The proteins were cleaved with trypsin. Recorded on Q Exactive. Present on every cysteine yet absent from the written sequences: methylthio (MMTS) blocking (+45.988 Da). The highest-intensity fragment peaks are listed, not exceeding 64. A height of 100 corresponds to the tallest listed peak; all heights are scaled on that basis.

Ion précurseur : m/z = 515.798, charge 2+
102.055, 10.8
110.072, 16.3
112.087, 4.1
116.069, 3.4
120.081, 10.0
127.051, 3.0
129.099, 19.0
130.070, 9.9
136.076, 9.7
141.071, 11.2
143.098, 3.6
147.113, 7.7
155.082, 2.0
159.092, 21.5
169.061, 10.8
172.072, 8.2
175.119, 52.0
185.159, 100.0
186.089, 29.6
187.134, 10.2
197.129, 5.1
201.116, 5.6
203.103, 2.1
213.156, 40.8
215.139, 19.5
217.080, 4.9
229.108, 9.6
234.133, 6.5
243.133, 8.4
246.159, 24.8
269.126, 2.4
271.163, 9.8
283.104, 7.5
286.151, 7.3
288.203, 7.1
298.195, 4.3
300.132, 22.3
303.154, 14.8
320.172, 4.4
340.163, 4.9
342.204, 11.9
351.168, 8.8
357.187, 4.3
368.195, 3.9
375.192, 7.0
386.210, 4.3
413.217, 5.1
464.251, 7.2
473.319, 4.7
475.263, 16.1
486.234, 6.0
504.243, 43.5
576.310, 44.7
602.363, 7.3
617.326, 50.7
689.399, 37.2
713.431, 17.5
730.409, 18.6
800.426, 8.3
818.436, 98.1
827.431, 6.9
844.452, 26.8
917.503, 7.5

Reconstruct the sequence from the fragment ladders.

The precursor ion (m/z 515.798, charge 2+) has a neutral mass of 1029.581 Da.

y series, reading in from the C-terminus, initial value water plus a proton (19.018):
y1 175.119: +156.101 = R
y 475.263: +300.144 = a gap, not read here
y 576.310: +101.047 = T
y 689.399: +113.089 = L/I
y 818.436: +129.037 = E
y 917.503: +99.067 = V
Step from the final y ion to the whole peptide (MH+): 113.09 = L/I

Series: b; read from: N-terminus; start: a proton (1.007):
b2 213.156: +212.149 = a gap consistent with L/I + V
b3 342.204: +129.048 = E

These steps get as far as LVELT<300.144>R, leaving the gaps open. L = Leu or Ile.

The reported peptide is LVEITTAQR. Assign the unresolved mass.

- TAQ: calculated 300.143, observed 300.144
Peptide mass: 1029.582 Da (calculated).

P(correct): 99%
Fragment ions:
818.44 → y7
175.12 → y1
576.31 → y5
213.16 → b2
689.40 → y6
475.26 → y4
342.20 → b3
102.06 → imm. E
800.43 → y7-18
917.50 → y8
286.15 → y2-17
357.19 → y3-17
112.09 → imm. R-17
Likely interfering peptide: ANNLIEEAR/2 at m/z 515.27, with b2 186.09, b3 300.13, b4 413.22, y4 504.24, y5 617.33, y6 730.41, y7 844.45